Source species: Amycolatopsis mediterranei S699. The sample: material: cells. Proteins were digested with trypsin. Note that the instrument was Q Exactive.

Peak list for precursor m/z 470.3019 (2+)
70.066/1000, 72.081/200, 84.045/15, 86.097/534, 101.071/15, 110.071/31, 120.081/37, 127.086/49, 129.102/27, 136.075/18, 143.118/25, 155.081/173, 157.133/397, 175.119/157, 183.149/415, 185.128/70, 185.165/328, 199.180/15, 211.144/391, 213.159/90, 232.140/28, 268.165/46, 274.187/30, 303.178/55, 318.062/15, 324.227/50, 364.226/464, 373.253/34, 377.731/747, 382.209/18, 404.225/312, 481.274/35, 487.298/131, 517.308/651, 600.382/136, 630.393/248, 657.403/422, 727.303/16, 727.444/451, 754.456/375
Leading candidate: LVPLITAGR
Match confidence: 99%
Also possible: none in contention
Mods: none | Molecular formula: C43H78N12O11 | Intensity explained: 65% | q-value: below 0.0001 | Order taken from the database: L1-V2
Identified fragments:
175.119,y(1)
232.140,y(2)
303.178,y(3)
404.225,y(4)
517.308,y(5)
630.393,y(6)
727.444,y(7)
364.226,y(7)++
213.159,b(2)
185.165,a(2)
183.149,internal PL-CO
211.144,internal PL
324.227,internal PLI
70.066,Imm-P
72.081,Imm-V
86.097,Imm-L/I